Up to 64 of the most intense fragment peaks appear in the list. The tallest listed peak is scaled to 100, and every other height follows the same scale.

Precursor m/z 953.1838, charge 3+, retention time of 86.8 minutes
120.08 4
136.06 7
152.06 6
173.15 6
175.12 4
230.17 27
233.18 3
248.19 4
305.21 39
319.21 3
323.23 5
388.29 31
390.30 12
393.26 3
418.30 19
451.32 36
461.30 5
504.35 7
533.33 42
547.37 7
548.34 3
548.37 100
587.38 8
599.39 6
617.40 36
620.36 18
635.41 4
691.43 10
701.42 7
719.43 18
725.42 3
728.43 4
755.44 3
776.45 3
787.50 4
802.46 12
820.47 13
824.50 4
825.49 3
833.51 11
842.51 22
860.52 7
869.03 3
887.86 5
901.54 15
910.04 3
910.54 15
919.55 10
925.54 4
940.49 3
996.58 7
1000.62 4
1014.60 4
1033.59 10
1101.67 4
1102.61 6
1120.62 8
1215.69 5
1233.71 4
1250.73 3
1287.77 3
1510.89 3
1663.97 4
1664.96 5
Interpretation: [+304.2071]-LDSVTVNSLK[+304.2071]AT[+79.9663]PQS[+79.9663]PK[+304.2071] [high, 98%]
Modified residues: a TMTpro tag on the N-terminus, a TMTpro tag on K10, phosphorylation on T12, phosphorylation on S15 and a TMTpro tag on K17 | Error: +2.6 ppm | Intensity explained: 71% | Cleavages seen: 14 of 16 | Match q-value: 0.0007 | From protein: Inner centromere protein (Incenp, Q9WU62) | Protein's organism: Mus musculus
Peak labels: 451.32 y1, 548.37 y2, 940.49 y5, 418.30 b1, 533.33 b2, 620.36 b3, 719.43 b4, 820.47 b5, 919.55 b6, 1033.59 b7, 1120.62 b8, 1233.71 b9, 833.51 b10++, 869.03 b11++, 617.40 y3-H3PO4, 842.51 y5-H3PO4, 701.42 b4-H2O, 802.46 b5-H2O, 901.54 b6-H2O, 1102.61 b8-H2O, 1215.69 b9-H2O, 824.50 b10-H2O++, 860.52 b11-NH3++, 910.54 b12-H3PO4++, 390.30 a1, 691.43 a4, 504.35 internal K[+304.2071]A, 305.21 intact tag

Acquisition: Organism of origin: Mus musculus. Cells were lysed, digested, desalted and labelled with TMT16, then pooled. The pool was separated by high-pH HPLC into 40 fractions concatenated to 20. Phosphopeptides were enriched with TiO2 and analysed on a Q Exactive HF. The protease here was trypsin. Measured on Q Exactive HF (HCD).